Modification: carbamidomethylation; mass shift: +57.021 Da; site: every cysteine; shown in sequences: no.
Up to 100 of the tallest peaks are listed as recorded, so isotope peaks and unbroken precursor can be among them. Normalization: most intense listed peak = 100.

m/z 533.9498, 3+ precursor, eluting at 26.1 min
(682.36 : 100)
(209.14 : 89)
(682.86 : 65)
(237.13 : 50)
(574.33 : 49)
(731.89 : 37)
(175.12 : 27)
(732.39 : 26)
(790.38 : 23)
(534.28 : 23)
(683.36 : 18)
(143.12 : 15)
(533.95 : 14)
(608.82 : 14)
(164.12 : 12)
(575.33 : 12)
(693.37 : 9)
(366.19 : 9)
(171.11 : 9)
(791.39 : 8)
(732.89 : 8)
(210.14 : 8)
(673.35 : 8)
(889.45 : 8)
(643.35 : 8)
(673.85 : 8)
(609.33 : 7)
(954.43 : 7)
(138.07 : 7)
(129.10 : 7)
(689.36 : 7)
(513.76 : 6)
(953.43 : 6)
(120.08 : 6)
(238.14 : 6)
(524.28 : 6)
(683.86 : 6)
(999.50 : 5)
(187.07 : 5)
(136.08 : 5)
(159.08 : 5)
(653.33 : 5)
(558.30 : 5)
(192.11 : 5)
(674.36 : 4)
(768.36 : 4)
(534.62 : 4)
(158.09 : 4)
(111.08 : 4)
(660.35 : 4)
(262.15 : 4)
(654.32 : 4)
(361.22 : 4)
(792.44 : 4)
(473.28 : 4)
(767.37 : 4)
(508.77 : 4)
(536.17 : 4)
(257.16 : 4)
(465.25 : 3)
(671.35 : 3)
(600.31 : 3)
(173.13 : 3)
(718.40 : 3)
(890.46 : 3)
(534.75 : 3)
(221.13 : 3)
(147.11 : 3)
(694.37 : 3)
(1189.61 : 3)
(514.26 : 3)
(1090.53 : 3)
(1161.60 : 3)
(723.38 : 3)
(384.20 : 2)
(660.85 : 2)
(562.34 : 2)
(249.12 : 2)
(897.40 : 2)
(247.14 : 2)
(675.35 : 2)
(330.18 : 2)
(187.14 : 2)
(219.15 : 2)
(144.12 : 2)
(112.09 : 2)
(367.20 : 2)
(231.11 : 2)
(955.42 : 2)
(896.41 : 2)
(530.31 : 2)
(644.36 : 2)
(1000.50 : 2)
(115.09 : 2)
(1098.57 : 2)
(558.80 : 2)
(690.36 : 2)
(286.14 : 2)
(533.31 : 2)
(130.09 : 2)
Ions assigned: 175.12 y1 | 473.28 y5 | 574.33 y6 | 689.36 y7 | 508.77 y10 2+ | 558.30 y11 2+ | 608.82 y12 2+ | 682.36 y13 2+ | 731.89 y14 2+ | 237.13 b2 | 384.20 b3 | 513.76 b9 2+ | 158.09 y1-NH3 | 257.16 y2-NH3 | 671.35 y7-H2O | 999.50 y10-NH3 | 1098.57 y11-NH3 | 600.31 y12-NH3 2+ | 673.35 y13-H2O 2+ | 723.38 y14-NH3 2+ | 366.19 b3-H2O | 209.14 a2 | 533.95 precursor 3+ | 143.12 int. AV-CO | 159.08 int. TG | 171.11 int. AV | 219.15 int. VF-CO | 221.13 int. FT-CO | 231.11 int. FT-H2O | 247.14 int. VF | 249.12 int. FT | 112.09 immonium R-NH3 | 120.08 immonium F | 144.12 int. AV-CO 13C | 210.14 a2 13C | 238.14 b2 13C | 367.20 b3-H2O 13C | 514.26 b9 2+ 13C | 534.28 precursor 3+ 13C | 534.62 precursor 3+ 13C2 | 558.80 y11 2+ 13C | 575.33 y6 13C | 609.33 y12 2+ 13C | 673.85 y13-H2O 2+ 13C | 674.36 y13-H2O 2+ 13C2 | 682.86 y13 2+ 13C | 683.36 y13 2+ 13C2 | 683.86 y13 2+ 13C3 | 690.36 y7 13C | 732.39 y14 2+ 13C | 732.89 y14 2+ 13C2 | 1000.50 y10-NH3 13C
Proposed peptide: HVFTVGNRN[+0.9840]TGAAVR [99%]
PTMs: deamidation on N9
Share of listed intensity explained: 77%
Bond coverage: 9 of 14
Protein's organism: Moorella thermoacetica
Precursor neutral mass: 1598.828 Da

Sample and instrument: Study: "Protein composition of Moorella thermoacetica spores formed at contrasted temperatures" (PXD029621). The biological source of the sample is Moorella thermoacetica ATCC 39073. The sample: strain: ATCC 39073; material: spores; treatment: sporulation at 55 °C; medium: meat liver agar; extract: total spore protein extract. Digestion was done with trypsin. The measurements used Exactive Plus as the mass spectrometer and HCD for fragmentation.